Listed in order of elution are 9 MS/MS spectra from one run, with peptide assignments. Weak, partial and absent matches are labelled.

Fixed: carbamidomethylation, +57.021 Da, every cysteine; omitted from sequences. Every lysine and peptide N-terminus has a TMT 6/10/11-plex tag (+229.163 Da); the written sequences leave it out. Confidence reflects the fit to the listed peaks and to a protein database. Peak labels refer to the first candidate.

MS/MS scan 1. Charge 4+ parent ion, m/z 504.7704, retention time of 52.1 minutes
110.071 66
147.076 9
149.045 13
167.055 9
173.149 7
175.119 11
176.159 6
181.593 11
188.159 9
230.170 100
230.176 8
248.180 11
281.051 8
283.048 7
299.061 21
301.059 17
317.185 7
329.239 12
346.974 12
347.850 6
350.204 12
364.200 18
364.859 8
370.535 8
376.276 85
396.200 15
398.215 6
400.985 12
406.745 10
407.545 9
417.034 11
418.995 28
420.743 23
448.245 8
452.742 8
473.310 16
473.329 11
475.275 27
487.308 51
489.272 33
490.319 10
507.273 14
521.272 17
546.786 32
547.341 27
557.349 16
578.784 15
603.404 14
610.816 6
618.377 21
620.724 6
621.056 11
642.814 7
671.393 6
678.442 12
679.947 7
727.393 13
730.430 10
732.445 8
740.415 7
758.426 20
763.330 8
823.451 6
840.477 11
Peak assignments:
y1 +K	376.276
y3 +VQ	603.404
y4 +E	732.445
b4++	396.200
b5++ +L	452.742
b6++ +H	521.272
b6+++	347.850
b7++ +N[+0.9840]	578.784
b8++ +Q	642.814
y2-NH3	487.308
b4-CH4SO	727.393
b5-CH4SO	840.477
immonium H	110.071
tag ion	230.170
Interpretation: RM[+15.9949]EELHN[+0.9840]QEVQK
Match confidence: 0.99
Bonds covered: 7 of 11

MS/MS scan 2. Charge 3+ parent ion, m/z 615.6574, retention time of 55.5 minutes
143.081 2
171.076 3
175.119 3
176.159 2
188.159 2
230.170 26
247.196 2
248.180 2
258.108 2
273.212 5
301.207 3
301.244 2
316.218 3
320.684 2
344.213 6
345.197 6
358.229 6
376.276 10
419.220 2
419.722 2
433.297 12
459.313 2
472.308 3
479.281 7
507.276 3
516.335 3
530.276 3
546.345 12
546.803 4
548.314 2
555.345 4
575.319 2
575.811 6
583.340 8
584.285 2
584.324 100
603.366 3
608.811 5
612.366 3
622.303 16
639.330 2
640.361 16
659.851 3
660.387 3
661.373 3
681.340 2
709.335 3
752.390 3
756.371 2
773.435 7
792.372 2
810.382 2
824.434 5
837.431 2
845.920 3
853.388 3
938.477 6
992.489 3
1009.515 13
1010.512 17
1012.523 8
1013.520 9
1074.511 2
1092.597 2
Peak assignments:
y1 +K	376.276
y2 +G	433.297
y6	837.431
y6++	419.220
y7 +T	938.477
b1 +A	301.207
b2 +G	358.229
b4 +PQ	583.340
b5 +G	640.361
y3-CH4SO	516.335
y4-CH4SO	603.366
y5-CH4SO	660.387
y6-CH4SO	773.435
a1	273.212
a4	555.345
a5	612.366
tag ion	230.170
y6++ 13C	419.722
Interpretation: AGPQGPP[+15.9949]GTP[+15.9949]GSM[+15.9949]GK
Match confidence: 0.70

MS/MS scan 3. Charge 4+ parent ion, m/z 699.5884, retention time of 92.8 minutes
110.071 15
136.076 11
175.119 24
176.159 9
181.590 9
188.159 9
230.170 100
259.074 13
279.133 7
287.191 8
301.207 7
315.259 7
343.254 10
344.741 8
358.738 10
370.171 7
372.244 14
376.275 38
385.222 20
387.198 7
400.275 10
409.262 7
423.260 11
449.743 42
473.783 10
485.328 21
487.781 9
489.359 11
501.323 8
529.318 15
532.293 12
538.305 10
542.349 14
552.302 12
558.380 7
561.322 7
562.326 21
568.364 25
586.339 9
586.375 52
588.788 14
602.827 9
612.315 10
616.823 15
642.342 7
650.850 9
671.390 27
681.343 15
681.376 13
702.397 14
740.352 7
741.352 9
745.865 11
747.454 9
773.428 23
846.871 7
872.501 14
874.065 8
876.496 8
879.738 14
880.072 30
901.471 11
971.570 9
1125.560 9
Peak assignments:
y1 +K	376.275
y2 +L	489.359
y5 +GSN	747.454
y6++ +E[+21.9819]	449.743
y8++ +YD	588.788
y12++	846.871
b2++ +KE	358.738
b3++ +E	423.260
b4++ +E	487.781
b5++ +E	552.302
b6++ +E	616.823
b7++ +E	681.343
b8++ +E	745.865
y3-NH3	586.375
immonium Y	136.076
tag ion	230.170
Interpretation: KEEEEEEEEYDEGSNLK with a sodium ion in place of a proton (+21.982 Da) (unlocalised)
Match confidence: 0.90
Organism: Sus scrofa

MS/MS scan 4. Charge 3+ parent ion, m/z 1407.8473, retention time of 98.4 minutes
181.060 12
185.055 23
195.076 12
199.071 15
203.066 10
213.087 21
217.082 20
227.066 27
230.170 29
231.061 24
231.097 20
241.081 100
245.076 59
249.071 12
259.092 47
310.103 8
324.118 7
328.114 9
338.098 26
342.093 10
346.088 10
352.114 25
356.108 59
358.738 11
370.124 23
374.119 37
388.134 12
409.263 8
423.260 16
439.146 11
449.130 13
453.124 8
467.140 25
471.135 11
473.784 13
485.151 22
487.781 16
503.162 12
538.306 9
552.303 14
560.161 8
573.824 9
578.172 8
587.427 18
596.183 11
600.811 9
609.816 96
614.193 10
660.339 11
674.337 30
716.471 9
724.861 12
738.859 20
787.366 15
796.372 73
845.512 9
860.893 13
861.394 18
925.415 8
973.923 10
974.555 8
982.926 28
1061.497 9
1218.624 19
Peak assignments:
y2 +DD	249.071
b1 +K	587.427
b2 +E	716.471
b2++	358.738
b3 +E	845.512
b3++	423.260
b4 +E	974.555
b4++	487.781
b5++ +E	552.303
b6 +D	1218.624
b6++	609.816
b7++ +E	674.337
b8++ +E	738.859
b9++ +D	796.372
b10++ +E	860.893
b11++ +E	925.415
b12++ +D	982.926
y2-H2O	231.061
y3-H2O	346.088
b6-H2O++	600.811
b9-H2O++	787.366
b12-H2O++	973.923
internal EED-H2O	356.108
internal EEE-H2O	370.124
internal EED	374.119
internal EEE	388.134
internal EEED	503.162
tag ion	230.170
b10++ 13C	861.394
Interpretation: KEEEEDEEDEEDEEEEEDEEDEEEEEDDDD
Match confidence: 0.90
Bonds covered: 13 of 29
Organism: Sus scrofa
Cleavage: one end was not made by the enzyme

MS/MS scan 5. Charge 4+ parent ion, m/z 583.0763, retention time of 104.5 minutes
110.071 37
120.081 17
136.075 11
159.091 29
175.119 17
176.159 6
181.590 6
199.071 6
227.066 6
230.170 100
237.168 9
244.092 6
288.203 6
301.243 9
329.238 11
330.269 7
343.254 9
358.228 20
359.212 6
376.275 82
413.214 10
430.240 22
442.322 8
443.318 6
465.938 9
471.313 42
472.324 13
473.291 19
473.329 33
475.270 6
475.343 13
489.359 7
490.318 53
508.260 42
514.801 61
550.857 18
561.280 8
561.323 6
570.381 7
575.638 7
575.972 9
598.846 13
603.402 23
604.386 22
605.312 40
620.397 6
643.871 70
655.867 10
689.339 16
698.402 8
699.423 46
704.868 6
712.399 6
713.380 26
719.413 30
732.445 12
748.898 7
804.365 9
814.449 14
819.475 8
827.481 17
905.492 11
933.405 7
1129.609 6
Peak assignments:
y1 +K	376.275
y2 +V	475.343
y3 +E	604.386
y4 +D	719.413
y5 +W	905.492
b1 +V	329.238
b2 +L	442.322
b3 +Q	570.381
b4 +E	699.423
b5 +D	814.449
b7++ +KD	643.871
b8++ +H	712.399
b8+++	475.270
b10+++ +WD	575.638
a1	301.243
immonium H	110.071
immonium W	159.091
tag ion	230.170
b10+++ 13C	575.972
Interpretation: VLQEDKDHWDEVK as its M+1 isotope
Match confidence: 0.99
Bonds covered: 11 of 12

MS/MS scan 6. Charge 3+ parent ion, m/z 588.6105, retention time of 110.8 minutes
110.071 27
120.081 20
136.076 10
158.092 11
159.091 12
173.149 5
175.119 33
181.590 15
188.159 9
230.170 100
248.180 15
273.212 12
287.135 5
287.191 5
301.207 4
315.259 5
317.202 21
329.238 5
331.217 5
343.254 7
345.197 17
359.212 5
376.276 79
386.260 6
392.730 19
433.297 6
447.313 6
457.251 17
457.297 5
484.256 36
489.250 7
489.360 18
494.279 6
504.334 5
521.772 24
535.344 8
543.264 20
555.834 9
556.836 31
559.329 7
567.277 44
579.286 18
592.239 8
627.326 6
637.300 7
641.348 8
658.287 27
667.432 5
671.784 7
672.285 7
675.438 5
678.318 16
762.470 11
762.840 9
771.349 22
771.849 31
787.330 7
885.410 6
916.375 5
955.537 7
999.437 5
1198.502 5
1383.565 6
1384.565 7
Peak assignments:
y1 +K	376.276
y2 +I	489.360
y3 +W	675.438
y4 +S	762.470
y5++ +E[+21.9819]	457.251
y6++ +E	521.772
y7++ +D	579.286
b1 +D	345.197
b3-CH4SO	543.264
b4-CH4SO	658.287
b5-CH4SO	787.330
a1	317.202
precursor-CH4SO+++	567.277
immonium W	159.091
tag ion	230.170
Interpretation: DM[+15.9949]DDEESWIK plus a sodium ion in place of a proton (+21.982 Da), site not determined
Match confidence: 0.90
Organism: Sus scrofa

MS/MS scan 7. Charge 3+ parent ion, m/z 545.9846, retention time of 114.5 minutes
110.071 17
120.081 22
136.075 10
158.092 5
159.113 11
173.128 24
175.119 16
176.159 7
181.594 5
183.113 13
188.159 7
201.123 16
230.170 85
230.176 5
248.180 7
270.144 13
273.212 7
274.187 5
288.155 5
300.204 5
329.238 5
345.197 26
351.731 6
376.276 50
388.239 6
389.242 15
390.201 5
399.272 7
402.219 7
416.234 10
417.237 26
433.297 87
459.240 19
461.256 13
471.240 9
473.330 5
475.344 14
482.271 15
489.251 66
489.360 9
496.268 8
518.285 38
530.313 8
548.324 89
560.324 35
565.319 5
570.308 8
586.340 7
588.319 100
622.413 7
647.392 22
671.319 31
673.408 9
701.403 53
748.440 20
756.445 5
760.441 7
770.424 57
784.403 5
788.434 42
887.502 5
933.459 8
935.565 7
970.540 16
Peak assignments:
y1 +K	376.276
y2 +G	433.297
y3 +D	548.324
y4 +V	647.392
y5 +T	748.440
b1 +D	345.197
b2 +G	402.219
b3 +S	489.251
b4 +V	588.319
b5 +L	701.403
b6 +S	788.434
b7 +V	887.502
y3-H2O	530.313
b3-H2O	471.240
b4-H2O	570.308
b6-H2O	770.424
b8-H2O	970.540
a3	461.256
a4	560.324
a5	673.408
a6	760.441
internal LS-CO	173.128
internal LS-H2O	183.113
internal LS	201.123
internal SVT-H2O	270.144
internal SVT	288.155
tag ion	230.170
Interpretation: DGSVLSVTVDGK as its M+1 isotope
Match confidence: 0.99
Bonds covered: 11 of 11
Organism: Sus scrofa

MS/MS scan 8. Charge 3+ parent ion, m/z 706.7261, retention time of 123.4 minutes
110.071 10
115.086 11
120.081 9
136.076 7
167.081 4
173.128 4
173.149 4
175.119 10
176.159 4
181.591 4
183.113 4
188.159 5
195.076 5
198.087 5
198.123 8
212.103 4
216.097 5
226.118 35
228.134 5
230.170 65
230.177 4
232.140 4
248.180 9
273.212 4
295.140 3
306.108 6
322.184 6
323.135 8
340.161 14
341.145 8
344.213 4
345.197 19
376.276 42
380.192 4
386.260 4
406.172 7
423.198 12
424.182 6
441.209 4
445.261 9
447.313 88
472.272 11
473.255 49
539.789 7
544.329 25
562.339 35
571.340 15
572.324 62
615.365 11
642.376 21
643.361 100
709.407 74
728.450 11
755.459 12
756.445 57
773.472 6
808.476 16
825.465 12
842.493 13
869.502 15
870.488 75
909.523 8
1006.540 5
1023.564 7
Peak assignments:
y1 +K	376.276
y2 +A	447.313
y3 +D	562.339
y4 +F	709.407
y5 +V	808.476
y6 +T	909.523
y7 +N	1023.564
b1 +N[+0.9840]	345.197
b2 +Q	473.255
b3 +V	572.324
b4 +A	643.361
b5 +L	756.445
b6 +N	870.488
y7-NH3	1006.540
a2	445.261
a3	544.329
a4	615.365
a5	728.450
a6	842.493
internal NT-H2O	198.087
internal PQ-CO	198.123
internal NP	212.103
internal NT	216.097
internal PQ	226.118
internal QV	228.134
internal NPQ	340.161
internal PQNT	441.209
immonium F	120.081
tag ion	230.170
Interpretation: N[+0.9840]QVALNPQNTVFDAK
Match confidence: 0.98
Bonds covered: 13 of 14

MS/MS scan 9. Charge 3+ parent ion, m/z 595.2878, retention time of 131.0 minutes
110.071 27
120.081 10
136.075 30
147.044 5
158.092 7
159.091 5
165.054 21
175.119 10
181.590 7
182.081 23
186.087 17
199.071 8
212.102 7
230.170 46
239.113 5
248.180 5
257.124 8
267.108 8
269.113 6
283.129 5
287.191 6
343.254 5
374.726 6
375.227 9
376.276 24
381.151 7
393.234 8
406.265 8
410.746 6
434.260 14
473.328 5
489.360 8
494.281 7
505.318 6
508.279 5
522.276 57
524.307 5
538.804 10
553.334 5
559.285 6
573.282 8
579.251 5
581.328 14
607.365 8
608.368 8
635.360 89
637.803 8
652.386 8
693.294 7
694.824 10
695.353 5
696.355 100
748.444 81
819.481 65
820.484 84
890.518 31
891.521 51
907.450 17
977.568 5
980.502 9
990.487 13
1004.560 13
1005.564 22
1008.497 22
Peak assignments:
y1 +Y	182.081
y2 +T	283.129
b1 +G	287.191
b2 +F	434.260
b3 +F	581.328
b4 +D	696.355
b6 +PN	907.450
b7 +T	1008.497
b8++ +H	573.282
b9++ +E	637.803
b10++ +N	694.824
b7-H2O	990.487
a2	406.265
a3	553.334
a7	980.502
internal HEN	381.151
internal PNTHE	579.251
internal PNTHEN	693.294
immonium H	110.071
immonium F	120.081
immonium Y	136.075
tag ion	230.170
Interpretation: GFFDPNTHENLTY
Match confidence: 0.99
Bonds covered: 11 of 12
Cleavage: one end was not made by the enzyme

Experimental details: Sample source (organism): Sus scrofa domesticus. Conditions of this sample: material: lung tissue; tmt mix: control and hydrogen sulfide inhalation lung samples; fraction: fraction 4. Cleaved with trypsin. The fragmentation method was HCD, and the measurements were made on Orbitrap Fusion Lumos.